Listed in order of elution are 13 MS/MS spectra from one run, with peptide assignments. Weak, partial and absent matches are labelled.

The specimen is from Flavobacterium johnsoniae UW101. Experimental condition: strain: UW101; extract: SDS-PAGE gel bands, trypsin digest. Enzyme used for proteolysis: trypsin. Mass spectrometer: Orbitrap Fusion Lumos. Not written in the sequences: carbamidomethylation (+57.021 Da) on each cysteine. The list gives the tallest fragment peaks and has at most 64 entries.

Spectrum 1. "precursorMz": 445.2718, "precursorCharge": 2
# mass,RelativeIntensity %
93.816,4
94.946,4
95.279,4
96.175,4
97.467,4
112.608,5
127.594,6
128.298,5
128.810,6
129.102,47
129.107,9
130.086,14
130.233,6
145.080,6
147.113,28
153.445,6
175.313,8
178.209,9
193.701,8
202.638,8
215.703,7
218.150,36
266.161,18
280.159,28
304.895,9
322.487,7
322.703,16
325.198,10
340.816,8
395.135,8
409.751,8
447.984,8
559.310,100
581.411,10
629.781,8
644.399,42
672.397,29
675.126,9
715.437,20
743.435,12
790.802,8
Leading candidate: APRPHIAK 75%
Fragment ions: y_1 (147.113); y_2 (218.150); y_7(2+) (409.751); b_3 (325.198); b_5 (559.310); b_5(2+) (280.159); b_6 (672.397); b_7 (743.435); y_1-H2O (129.102); y_1-NH3 (130.086); a_6 (644.399); a_7 (715.437)

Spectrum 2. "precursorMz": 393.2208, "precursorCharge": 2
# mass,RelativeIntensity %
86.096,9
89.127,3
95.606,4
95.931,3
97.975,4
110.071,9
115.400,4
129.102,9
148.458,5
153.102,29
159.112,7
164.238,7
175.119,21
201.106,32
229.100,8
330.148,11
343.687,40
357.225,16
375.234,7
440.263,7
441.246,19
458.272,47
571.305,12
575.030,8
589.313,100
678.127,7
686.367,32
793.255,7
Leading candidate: no confident match

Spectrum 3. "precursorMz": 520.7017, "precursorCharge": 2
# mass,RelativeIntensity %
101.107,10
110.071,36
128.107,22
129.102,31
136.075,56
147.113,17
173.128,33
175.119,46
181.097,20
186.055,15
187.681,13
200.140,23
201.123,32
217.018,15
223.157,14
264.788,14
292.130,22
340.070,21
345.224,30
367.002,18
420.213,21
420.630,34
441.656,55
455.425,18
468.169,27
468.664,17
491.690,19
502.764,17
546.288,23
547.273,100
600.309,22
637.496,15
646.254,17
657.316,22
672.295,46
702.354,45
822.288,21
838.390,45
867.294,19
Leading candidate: not identified

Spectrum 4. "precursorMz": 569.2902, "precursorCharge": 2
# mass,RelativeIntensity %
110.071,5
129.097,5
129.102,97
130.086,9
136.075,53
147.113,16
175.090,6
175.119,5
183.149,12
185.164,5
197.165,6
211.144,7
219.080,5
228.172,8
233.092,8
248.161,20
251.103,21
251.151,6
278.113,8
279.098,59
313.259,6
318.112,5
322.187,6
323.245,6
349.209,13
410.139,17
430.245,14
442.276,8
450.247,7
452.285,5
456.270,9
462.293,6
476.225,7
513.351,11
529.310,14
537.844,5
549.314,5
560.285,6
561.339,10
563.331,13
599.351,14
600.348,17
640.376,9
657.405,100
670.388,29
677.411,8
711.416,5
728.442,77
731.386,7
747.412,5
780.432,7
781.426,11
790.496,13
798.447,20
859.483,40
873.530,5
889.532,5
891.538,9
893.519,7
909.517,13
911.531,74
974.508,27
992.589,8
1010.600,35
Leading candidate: not identified
Some peaks fit a peptide that may have been co-isolated: KVLQAHLTTK (2+, m/z 569.85): y_1 (147.113); b_2 (228.172); y_2 (248.161); y_3 (349.209); y_4 (462.293); y_5 (599.351); y_6 (670.388); b_6 (677.411); b_7 (790.496); y_7 (798.447); b_8 (891.538); y_8 (911.531); b_9 (992.589); y_9 (1010.600)

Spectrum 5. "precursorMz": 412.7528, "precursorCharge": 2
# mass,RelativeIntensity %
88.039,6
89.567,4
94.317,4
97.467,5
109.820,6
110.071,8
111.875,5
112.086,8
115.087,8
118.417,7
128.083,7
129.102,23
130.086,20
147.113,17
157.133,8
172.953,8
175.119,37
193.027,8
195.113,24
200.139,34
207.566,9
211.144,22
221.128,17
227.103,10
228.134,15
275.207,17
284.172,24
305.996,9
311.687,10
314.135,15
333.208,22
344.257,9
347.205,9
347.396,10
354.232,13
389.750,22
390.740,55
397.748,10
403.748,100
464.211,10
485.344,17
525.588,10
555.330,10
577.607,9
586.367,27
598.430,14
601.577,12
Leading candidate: no confident match

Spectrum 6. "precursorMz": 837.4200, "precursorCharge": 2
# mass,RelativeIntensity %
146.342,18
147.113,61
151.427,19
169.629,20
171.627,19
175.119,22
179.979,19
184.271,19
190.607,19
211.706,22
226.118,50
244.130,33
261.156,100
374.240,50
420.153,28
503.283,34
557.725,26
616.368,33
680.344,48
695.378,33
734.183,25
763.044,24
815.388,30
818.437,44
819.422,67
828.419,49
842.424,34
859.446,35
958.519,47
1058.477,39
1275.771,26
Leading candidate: not identified

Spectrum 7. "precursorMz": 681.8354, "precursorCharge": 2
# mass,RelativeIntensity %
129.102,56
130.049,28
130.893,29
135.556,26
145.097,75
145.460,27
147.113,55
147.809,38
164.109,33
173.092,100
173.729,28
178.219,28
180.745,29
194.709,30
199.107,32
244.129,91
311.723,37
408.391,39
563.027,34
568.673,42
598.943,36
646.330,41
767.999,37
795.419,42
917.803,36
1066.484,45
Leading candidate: unknown

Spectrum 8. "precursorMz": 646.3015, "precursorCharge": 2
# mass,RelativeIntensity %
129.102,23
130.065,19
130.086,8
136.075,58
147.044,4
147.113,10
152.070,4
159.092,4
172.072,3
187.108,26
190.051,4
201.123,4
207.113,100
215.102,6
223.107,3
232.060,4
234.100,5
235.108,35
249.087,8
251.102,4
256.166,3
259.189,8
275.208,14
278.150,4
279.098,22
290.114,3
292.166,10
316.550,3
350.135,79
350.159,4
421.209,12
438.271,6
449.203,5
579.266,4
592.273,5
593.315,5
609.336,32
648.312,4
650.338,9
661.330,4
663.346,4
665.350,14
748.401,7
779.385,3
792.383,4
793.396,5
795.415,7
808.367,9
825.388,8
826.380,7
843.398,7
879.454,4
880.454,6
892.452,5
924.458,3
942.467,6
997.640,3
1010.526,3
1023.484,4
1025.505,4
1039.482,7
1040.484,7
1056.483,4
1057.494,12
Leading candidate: AYDFFESREK 45%
Fragment ions: y_1 (147.113); y_7 (942.467); y_8 (1057.494); b_2 (235.108); b_3 (350.135); y_1-H2O (129.102); y_1-NH3 (130.086); y_7-H2O (924.458); y_8-H2O (1039.482); a_2 (207.113); internal YD-CO (251.102); internal YD (279.098); immonium Y (136.075); y_8-H2O 13C (1040.484)

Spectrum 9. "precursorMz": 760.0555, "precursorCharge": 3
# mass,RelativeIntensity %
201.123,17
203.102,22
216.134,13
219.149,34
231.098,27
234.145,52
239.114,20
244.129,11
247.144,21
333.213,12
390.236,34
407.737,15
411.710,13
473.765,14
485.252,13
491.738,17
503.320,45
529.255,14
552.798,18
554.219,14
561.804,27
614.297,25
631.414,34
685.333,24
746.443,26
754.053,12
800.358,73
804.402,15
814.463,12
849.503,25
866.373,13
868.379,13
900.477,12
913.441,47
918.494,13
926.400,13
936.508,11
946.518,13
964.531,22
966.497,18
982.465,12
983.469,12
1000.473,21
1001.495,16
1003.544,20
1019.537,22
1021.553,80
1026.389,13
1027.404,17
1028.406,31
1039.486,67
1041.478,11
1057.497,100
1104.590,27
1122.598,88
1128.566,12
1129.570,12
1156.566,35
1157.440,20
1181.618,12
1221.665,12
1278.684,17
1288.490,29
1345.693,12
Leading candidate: unidentified

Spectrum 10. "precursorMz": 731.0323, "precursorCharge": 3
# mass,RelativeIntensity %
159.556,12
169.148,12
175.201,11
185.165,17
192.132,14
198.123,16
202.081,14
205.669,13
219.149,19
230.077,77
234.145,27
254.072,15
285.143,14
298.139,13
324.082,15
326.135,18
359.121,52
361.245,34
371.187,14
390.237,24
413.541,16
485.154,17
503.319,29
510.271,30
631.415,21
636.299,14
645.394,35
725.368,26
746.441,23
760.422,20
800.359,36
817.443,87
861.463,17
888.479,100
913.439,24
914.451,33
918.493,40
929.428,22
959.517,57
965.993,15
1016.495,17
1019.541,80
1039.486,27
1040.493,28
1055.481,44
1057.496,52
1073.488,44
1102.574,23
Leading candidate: unknown

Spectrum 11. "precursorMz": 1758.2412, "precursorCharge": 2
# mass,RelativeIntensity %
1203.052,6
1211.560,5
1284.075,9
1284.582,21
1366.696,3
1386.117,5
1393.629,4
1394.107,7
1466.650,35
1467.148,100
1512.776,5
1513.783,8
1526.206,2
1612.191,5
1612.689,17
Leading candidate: unassigned

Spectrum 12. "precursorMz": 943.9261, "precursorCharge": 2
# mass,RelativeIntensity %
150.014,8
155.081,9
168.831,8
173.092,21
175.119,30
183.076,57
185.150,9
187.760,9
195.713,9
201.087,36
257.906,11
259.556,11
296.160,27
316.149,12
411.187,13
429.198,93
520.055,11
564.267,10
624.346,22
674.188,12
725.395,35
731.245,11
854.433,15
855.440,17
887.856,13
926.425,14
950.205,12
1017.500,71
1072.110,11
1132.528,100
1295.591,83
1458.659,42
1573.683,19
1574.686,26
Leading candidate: unassigned

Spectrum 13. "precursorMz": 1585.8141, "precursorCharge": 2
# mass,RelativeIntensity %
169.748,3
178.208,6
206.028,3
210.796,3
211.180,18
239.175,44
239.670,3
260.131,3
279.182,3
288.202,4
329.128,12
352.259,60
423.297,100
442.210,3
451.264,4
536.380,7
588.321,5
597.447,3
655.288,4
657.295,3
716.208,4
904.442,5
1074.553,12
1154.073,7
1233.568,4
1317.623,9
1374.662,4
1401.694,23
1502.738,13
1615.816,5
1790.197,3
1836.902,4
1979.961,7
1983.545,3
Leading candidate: none found